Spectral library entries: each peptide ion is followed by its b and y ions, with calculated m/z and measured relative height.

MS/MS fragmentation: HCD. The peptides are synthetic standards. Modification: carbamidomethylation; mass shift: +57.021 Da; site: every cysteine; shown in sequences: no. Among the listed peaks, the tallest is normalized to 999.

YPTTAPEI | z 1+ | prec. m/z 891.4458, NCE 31
261.123 = 145 = b2; 358.197 = 999 = y3; 362.171 = 102 = b3; 429.234 = 147 = y4; 463.219 = 154 = b4; 534.256 = 447 = b5; 728.383 = 86 = y7; 760.351 = 76 = b7

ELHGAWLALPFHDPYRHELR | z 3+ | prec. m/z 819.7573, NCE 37
175.119 = 647 = y1; 288.203 = 673 = y2; 380.193 = 513 = b3; 437.214 = 234 = b4; 485.764 = 999 = y7²⁺; 508.251 = 276 = b5; 554.305 = 208 = y4; 733.868 = 490 = y11²⁺
790.410 = 182 = y12²⁺; 807.415 = 128 = b7; 825.929 = 349 = y13²⁺; 882.471 = 377 = y14²⁺; 970.522 = 992 = y7; 975.510 = 295 = y15²⁺; 1011.029 = 317 = y16²⁺; 1039.540 = 605 = y17²⁺
1466.729 = 94 = y11

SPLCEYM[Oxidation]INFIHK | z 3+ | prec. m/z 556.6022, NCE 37
147.113 = 271 = y1; 185.092 = 412 = b2; 284.172 = 999 = y2; 298.176 = 145 = b3; 329.687 = 32 = y5²⁺; 386.229 = 19 = y6²⁺; 397.256 = 230 = y3; 458.207 = 143 = b4
541.279 = 22 = y8²⁺; 544.324 = 334 = y4; 587.249 = 556 = b5; 658.367 = 636 = y5; 685.815 = 43 = y10²⁺; 750.313 = 494 = b6; 771.451 = 388 = y6; 897.348 = 91 = b7
918.487 = 82 = y7; 1081.550 = 78 = y8; 1210.593 = 36 = y9

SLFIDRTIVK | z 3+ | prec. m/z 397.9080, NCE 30
147.113 = 593 = y1; 201.123 = 294 = b2; 246.181 = 217 = y2; 308.711 = 55 = y5²⁺; 348.192 = 10 = b3; 366.224 = 97 = y6²⁺; 422.766 = 337 = y7²⁺; 496.300 = 999 = y8²⁺
552.842 = 46 = y9²⁺; 616.414 = 82 = y5; 731.441 = 379 = y6; 844.525 = 159 = y7; 991.594 = 11 = y8